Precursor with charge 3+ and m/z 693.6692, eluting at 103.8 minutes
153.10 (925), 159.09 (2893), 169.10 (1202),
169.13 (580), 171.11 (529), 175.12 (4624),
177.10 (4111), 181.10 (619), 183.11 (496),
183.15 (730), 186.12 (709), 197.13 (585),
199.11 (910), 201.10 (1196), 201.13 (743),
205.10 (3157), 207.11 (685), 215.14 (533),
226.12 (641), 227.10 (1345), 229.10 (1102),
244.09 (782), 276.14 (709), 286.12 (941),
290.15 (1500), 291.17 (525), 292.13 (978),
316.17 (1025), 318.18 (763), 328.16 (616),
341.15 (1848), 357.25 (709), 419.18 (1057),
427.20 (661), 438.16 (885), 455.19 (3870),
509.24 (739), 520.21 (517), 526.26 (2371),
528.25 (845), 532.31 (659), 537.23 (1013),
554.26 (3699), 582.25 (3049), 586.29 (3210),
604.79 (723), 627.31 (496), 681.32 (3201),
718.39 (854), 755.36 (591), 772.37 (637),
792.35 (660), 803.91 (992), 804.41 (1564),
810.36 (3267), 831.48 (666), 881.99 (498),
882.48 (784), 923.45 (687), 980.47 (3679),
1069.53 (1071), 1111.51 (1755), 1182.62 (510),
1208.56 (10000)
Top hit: GFIPENNVPMGLEVYEDR
P(correct): 0.99
Formula: C92H139N23O30S; Calculated mass: 2077.9779 Da; Share of listed intensity explained: 64%; Precursor neutral mass: 2077.986 Da; Residues the ladder does not order: G1-F2, P4-N7, Y15-E16
Annotation: 175.12 y1 | 290.15 y2 | 582.25 y4 | 681.32 y5 | 810.36 y6 | 923.45 y7 | 980.47 y8 | 1111.51 y9 | 1208.56 y10 | 604.79 y10²⁺ | 205.10 b2 | 318.18 b3 | 772.37 b7 | 792.35 y6-H2O | 526.26 b5-H2O | 177.10 a2 | 169.13 internal VP-CO | 171.11 internal GL | 197.13 internal VP | 199.11 internal PE-CO | 227.10 internal PE | 244.09 internal EN | 328.16 internal NNV | 341.15 internal PEN | 455.19 internal PENN | 528.25 internal PMGLE | 554.26 internal PENNV

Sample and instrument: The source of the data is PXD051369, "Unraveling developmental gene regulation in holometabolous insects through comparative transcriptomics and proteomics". Biological source: Bombyx mori. Digestion enzyme: trypsin. Fragmentation by HCD; spectra measured on Orbitrap Exploris 480.